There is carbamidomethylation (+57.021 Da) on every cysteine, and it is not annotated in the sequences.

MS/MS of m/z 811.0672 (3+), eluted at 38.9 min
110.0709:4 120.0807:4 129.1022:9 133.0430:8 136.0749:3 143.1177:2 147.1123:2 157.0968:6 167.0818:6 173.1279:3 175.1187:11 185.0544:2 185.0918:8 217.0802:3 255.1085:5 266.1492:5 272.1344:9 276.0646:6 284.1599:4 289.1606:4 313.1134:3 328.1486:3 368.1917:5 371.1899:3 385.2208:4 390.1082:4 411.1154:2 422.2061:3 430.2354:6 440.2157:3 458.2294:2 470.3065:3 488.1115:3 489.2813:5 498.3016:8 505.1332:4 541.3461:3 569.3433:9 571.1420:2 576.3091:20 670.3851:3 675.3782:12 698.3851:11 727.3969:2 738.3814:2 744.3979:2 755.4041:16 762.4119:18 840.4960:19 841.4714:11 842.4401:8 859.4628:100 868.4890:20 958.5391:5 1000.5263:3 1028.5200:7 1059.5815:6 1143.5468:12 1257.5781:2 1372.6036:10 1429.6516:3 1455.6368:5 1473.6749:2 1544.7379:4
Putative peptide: DRLLAEGICDNDTVPSVSSINR, 99%
Modifications: only the fixed ones | Error: -0.5 ppm | Backbone bonds with an ion: 19 of 21 | Neutral mass: 2430.180 Da | Order not fixed by the main ion series: D1-R2, S19-I20
Matched peaks:
immonium C(cam)	133.0430
PS-CO internal	157.0968
PS-H2O internal	167.0818
y1	175.1187
PS internal	185.0918
DT internal	217.0802
b2-NH3	255.1085
VPS-H2O internal	266.1492
b2	272.1344
CD internal	276.0646
VPS internal	284.1599
y2	289.1606
b3-NH3	368.1917
LAEG internal	371.1899
b3	385.2208
CDN internal	390.1082
y8(2+)	430.2354
a4	470.3065
y4	489.2813
b4	498.3016
CDND internal	505.1332
a5	541.3461
b5	569.3433
y5	576.3091
a6	670.3851
y6	675.3782
b6	698.3851
b7-NH3	738.3814
y7-H2O	744.3979
b7	755.4041
y7	762.4119
a8	840.4960
y8-NH3	842.4401
y8	859.4628
b8	868.4890
y9	958.5391
a9	1000.5263
b9	1028.5200
y10	1059.5815
b10	1143.5468
b11	1257.5781
b12	1372.6036
b13-H2O	1455.6368
b13	1473.6749

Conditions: Experimental condition: run type: standard. How were the ions fragmented? By HCD. These are synthetic peptides, not a digest.